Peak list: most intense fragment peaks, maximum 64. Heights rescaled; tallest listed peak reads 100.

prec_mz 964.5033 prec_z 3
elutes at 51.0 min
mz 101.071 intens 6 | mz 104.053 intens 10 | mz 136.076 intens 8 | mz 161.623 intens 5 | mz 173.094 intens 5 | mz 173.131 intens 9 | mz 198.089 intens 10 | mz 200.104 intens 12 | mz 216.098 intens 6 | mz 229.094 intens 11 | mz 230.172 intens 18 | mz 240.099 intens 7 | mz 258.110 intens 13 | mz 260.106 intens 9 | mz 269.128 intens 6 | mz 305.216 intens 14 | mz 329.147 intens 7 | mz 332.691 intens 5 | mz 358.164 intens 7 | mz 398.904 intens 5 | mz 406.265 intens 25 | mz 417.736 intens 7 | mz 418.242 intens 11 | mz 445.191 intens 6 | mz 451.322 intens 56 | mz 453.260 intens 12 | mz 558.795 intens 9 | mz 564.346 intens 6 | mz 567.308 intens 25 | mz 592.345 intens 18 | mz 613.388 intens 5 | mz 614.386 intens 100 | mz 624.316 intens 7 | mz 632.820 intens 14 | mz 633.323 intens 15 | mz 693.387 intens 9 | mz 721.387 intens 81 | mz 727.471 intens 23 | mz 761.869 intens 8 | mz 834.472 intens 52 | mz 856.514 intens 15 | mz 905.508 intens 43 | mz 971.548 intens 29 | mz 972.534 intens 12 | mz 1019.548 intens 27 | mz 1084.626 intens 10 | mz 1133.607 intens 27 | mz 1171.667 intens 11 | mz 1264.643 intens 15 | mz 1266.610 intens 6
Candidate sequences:
1. [TMTpro]-TWELANNMQEAQSIDEIYK[TMTpro] (prob. 0.99)
From protein: COP9 signalosome complex subunit 5 (Cops5, O35864)
Location: 12-30
Organism: Mus musculus
Order not fixed by the main ion series: N7-M8, Q9-Q12
Peak identities:
101.071 → immonium Q
104.053 → immonium M
136.076 → immonium Y
198.089 → internal-QS-H2O
200.104 → internal-AQ
216.098 → internal-QS
229.094 → internal-NN
240.099 → internal-QE-H2O
258.110 → internal-QE
260.106 → internal-MQ
305.216 → intact tag
329.147 → internal-QEA
358.164 → internal-IDE
406.265 → b(1)
451.322 → y(1)
564.346 → a(2)
592.345 → b(2)
614.386 → y(2)
693.387 → a(3)
721.387 → b(3)
727.471 → y(3)
834.472 → b(4)
856.514 → y(4)
905.508 → b(5)
971.548 → y(5)
1019.548 → b(6)
1084.626 → y(6)
1171.667 → y(7)
1264.643 → b(8)

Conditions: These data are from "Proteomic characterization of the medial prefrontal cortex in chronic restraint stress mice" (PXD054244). Sample: Mus musculus. Sample conditions: material: medial prefrontal cortex. Proteolysis: trypsin. Acquired on Orbitrap Fusion Lumos.